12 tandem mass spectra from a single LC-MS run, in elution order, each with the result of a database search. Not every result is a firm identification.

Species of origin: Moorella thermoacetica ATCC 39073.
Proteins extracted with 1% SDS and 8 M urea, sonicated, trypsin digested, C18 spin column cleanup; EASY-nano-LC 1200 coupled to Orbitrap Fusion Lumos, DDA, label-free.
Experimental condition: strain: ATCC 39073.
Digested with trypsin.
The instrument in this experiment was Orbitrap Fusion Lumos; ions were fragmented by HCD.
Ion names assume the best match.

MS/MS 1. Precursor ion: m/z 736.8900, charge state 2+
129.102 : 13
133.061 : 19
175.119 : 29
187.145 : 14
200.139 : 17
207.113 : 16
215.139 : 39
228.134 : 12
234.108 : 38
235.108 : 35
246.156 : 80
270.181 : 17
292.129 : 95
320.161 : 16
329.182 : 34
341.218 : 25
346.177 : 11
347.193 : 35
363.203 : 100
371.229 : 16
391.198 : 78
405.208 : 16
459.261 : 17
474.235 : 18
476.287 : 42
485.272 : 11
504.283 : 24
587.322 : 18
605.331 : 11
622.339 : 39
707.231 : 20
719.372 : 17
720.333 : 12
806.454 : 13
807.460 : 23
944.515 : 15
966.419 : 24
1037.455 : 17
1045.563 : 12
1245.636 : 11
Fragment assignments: y1 +R = 175.119, y7 = 806.454, b2 +NL = 228.134, a2 = 200.139, a3 = 329.182, y7 iso1 = 807.460
Candidates:
1. NLEATHGLVFSQR selected as M+1 (prob. 0.30)
2. none of these (prob. 0.70)

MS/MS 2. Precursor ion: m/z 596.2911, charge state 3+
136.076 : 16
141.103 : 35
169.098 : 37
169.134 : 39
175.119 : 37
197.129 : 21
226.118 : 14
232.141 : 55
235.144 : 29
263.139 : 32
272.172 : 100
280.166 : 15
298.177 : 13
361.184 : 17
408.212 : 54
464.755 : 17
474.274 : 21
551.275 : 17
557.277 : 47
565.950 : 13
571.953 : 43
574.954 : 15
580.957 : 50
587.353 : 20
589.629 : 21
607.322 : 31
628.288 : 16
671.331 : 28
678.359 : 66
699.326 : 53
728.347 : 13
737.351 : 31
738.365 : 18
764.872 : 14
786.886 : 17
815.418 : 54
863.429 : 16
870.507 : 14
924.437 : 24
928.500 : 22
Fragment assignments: y1 +R = 175.119, y2 +P = 272.172, y7 = 863.429, b6 = 628.288, b7 +A = 699.326, b9 +PQ = 924.437, a7 = 671.331
Candidates:
1. ARPDGMAPQFEISDPR (prob. 0.85)
2. none of these (prob. 0.15)
Formula: C76H119N23O25S
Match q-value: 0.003

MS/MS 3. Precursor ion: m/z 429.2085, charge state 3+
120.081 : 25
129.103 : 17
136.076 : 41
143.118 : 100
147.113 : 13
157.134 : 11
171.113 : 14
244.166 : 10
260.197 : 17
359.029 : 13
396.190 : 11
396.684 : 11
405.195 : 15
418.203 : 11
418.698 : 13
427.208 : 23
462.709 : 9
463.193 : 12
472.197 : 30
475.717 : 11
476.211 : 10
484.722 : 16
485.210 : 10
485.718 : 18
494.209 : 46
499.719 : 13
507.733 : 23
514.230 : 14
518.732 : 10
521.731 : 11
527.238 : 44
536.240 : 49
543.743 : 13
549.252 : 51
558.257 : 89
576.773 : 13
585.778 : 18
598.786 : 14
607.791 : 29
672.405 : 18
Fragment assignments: y1 +K = 147.113, y2 +P = 244.166, y9²⁺ = 484.722, y10²⁺ +F = 558.257, y11²⁺ +V = 607.791, b2 +AV = 171.113, y1-H2O = 129.103, y9-H2O²⁺ = 475.717, y9-NH3²⁺ = 476.211, y10-H2O²⁺ = 549.252, y11-H2O²⁺ = 598.786, a2 = 143.118, immonium F = 120.081
Candidates:
1. AVFDNLAATTPK plus a calcium ion in place of two protons (+37.947 Da), site not determined (prob. 0.30)
2. none of these (prob. 0.70)

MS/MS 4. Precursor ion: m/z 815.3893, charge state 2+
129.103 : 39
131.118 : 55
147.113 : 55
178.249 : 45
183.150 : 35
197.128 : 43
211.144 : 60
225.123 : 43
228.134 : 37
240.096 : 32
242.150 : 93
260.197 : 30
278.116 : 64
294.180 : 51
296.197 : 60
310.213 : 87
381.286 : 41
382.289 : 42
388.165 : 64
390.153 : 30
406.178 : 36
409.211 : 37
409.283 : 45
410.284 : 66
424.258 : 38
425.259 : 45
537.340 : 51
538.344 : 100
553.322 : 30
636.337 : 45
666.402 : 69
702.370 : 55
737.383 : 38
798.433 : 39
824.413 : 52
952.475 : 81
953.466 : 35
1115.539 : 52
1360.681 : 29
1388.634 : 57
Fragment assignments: y1 +K = 147.113, y2 +F = 294.180, y3 +D = 409.211, y6 +GGI = 636.337, y7 +T = 737.383, y8 +S = 824.413, y10 +GA = 952.475, y11 +Y = 1115.539, y14 +SAD = 1388.634, b2 +LQ = 242.150, y1-H2O = 129.103, b2-NH3 = 225.123, internal GGI = 228.134
Candidates:
1. LQSADYGASTGGIDFK (prob. 0.99)
Formula: C71H108N18O26
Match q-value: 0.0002

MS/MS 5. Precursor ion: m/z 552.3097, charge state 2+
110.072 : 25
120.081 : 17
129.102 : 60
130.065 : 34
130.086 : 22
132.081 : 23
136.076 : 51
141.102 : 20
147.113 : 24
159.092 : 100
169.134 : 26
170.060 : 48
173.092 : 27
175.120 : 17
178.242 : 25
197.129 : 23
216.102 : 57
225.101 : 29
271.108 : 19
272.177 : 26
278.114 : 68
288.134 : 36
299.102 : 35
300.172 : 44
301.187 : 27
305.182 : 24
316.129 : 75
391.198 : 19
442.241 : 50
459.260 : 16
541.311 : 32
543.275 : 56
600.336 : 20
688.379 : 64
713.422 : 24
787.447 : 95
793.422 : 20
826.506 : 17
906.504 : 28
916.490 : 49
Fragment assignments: y2 +PG = 173.092, y3 +K = 301.187, y6 +EGI = 600.336, y7 +L = 713.422, y8 +L = 826.506, b2 +YN = 278.114, b3 +L = 391.198, immonium Y = 136.076
Candidates:
1. YNLLEGIKPG (prob. 0.99)
Formula: C51H82N12O15
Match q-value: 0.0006
Source protein: Pyruvate:ferredoxin oxidoreductase (Moth_0064, Q2RMD6)
Protein positions: 495-504

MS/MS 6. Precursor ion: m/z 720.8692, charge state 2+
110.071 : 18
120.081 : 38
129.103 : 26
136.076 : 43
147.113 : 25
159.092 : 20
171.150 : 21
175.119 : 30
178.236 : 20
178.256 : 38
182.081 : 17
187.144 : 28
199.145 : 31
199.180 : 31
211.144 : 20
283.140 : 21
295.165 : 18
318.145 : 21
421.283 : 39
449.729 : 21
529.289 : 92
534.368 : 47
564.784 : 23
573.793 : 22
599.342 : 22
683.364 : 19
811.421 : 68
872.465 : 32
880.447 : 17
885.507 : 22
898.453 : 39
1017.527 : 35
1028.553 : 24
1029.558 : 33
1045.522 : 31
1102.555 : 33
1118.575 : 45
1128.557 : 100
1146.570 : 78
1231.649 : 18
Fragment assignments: y1 +Y = 182.081, y2 +I = 295.165, b4 = 529.289, b6 +PG = 683.364, b7 +Q = 811.421, b8 +S = 898.453, b8²⁺ = 449.729, b9 +F = 1045.522, b10 +T = 1146.570, b10²⁺ = 573.793, b8-H2O = 880.447, b10-H2O = 1128.557, b10-H2O²⁺ = 564.784, a9 = 1017.527, a10 = 1118.575, internal QPG = 283.140, immonium F = 120.081, immonium Y = 136.076
Candidates:
1. RPFQPGQSFTIY (prob. 0.50)
2. RPFQPGQSFTLY (prob. 0.50)

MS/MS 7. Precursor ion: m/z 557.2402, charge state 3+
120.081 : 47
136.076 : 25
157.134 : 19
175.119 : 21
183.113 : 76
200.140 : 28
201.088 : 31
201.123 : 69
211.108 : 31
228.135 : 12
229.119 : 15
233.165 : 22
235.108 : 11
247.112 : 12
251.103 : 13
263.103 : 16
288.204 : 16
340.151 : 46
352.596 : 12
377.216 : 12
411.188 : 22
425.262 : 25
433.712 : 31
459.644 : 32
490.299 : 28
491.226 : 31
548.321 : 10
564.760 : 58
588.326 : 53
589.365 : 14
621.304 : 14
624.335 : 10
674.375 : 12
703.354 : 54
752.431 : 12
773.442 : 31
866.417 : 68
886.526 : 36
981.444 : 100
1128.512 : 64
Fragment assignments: y1 +R = 175.119, y3 +TT = 377.216, y4 +L = 490.299, y5 +V = 589.365, y6 +Y = 752.431, immonium Y = 136.076
Candidates:
1. DSGYQDVDYVLTTR and a calcium ion in place of two protons (+37.947 Da), position not fixed by the fragments (prob. 0.40)
2. none of these (prob. 0.60)

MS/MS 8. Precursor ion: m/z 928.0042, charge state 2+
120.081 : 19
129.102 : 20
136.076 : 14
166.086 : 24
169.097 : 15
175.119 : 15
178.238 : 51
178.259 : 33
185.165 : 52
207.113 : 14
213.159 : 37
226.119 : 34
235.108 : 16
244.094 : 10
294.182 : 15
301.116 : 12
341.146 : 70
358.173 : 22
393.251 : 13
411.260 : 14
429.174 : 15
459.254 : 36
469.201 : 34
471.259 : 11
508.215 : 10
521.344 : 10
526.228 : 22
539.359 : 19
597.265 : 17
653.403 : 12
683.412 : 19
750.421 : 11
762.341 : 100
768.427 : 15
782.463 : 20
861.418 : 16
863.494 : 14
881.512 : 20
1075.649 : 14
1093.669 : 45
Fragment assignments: y1 +F = 166.086, y8 = 762.341, y9 +V = 861.418, b2 +LV = 213.159, b6 = 683.412, b10 = 1093.669, b10-H2O = 1075.649, a2 = 185.165, internal PAG = 226.119, internal AGD = 244.094, internal GDQ = 301.116, internal PAGD = 341.146, internal DNK = 358.173, internal PLTV = 411.260, internal PAGDQ = 469.201, internal IDNK = 471.259, internal PAGDQG = 526.228, immonium F = 120.081
Candidates:
1. LVIDNKPLTVPAGDQGAF (prob. 0.85)
2. none of these (prob. 0.15)
Formula: C84H135N21O26
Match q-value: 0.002

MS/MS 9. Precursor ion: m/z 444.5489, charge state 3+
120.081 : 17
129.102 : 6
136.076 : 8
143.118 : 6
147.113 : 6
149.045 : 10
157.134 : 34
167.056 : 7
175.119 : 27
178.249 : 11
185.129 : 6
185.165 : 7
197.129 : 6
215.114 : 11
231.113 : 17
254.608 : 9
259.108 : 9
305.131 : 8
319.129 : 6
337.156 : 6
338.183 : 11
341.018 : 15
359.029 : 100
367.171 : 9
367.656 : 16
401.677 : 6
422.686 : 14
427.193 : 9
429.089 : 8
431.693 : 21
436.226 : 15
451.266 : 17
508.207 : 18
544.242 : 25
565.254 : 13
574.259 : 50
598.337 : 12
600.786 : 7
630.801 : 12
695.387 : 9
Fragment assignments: y1 +R = 175.119, y2 +Y = 338.183, y3 +L = 451.266, y4 +F = 598.337, y5 +P = 695.387, y9²⁺ = 574.259, y10²⁺ +L = 630.801, b2 +AL = 185.129, b5 +GID[+37.9469] = 508.207, y9-H2O²⁺ = 565.254, a2 = 157.134, immonium F = 120.081, immonium Y = 136.076
Candidates:
1. ALGIDEPFLYR with a calcium ion in place of two protons (+37.947 Da); the site is not settled (prob. 0.90)

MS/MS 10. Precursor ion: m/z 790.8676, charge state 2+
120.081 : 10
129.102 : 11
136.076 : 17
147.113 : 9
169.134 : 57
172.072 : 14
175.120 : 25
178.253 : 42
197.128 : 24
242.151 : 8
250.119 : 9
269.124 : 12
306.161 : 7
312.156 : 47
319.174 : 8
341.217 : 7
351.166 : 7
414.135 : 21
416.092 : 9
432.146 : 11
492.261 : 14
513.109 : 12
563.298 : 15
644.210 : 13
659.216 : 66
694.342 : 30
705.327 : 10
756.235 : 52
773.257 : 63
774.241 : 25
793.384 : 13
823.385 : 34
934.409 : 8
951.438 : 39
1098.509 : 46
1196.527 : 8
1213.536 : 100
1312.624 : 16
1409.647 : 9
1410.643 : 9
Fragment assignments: y1 +R = 175.120, y2 +M = 306.161, y4 +SV = 492.261, y5 +A = 563.298, y6 +M = 694.342, y7 +E = 823.385, y8 +Q = 951.438, y9 +F = 1098.509, y10 +D = 1213.536, y11 +V = 1312.624, y12 +P = 1409.647, y12²⁺ = 705.327, b2 +GN = 172.072, b3 +P = 269.124, y8-NH3 = 934.409, y10-NH3 = 1196.527, b4-NH3 = 351.166, internal PV-CO = 169.134, internal PV = 197.128, internal PVD = 312.156, immonium F = 120.081, y12 iso1 = 1410.643
Candidates:
1. GNPVDFQEMASVMR (prob. 0.99)
Formula: C66H105N19O22S2
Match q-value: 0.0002

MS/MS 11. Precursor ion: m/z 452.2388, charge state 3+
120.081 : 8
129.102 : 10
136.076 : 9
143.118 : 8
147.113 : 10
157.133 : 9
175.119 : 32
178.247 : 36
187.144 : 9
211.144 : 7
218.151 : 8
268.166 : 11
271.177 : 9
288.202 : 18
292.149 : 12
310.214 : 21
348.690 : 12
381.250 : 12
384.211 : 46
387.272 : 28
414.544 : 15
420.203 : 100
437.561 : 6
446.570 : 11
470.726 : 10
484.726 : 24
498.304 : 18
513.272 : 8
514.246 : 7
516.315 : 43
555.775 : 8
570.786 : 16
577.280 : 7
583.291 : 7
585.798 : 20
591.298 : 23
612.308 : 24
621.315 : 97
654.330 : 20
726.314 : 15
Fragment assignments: y1 +R = 175.119, y2 +I = 288.202, y3 +V = 387.272, y4 +E = 516.315, y9²⁺ = 585.798, y10²⁺ +A = 621.315, y10³⁺ = 414.544, y2-NH3 = 271.177, y4-H2O = 498.304, y9-NH3²⁺ = 577.280, y10-H2O²⁺ = 612.308, a2 = 157.133, immonium F = 120.081
Candidates:
1. IAIQFLDEVIR plus a calcium ion in place of two protons (+37.947 Da), site not determined (prob. 0.90)

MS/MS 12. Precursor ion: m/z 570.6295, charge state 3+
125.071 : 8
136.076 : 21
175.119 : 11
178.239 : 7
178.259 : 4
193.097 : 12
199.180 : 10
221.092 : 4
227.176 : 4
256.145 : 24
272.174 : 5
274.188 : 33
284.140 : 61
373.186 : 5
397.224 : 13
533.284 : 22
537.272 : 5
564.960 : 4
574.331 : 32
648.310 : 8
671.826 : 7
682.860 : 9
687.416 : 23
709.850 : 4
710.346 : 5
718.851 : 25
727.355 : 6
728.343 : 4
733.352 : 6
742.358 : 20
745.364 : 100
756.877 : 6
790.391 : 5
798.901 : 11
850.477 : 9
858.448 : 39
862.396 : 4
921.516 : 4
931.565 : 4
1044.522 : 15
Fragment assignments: y1 +R = 175.119, y2 +V = 274.188, y13²⁺ = 742.358, y14²⁺ +L = 798.901, b2 +IL = 227.176, y13-H2O²⁺ = 733.352, y14-NH3²⁺ = 790.391, b8-H2O = 862.396, a2 = 199.180, precursor-NH3³⁺ = 564.960
Candidates:
1. ILSSQEALQLLSDVR with a calcium ion in place of two protons (+37.947 Da) (unlocalised) (prob. 0.25)
2. none of these (prob. 0.75)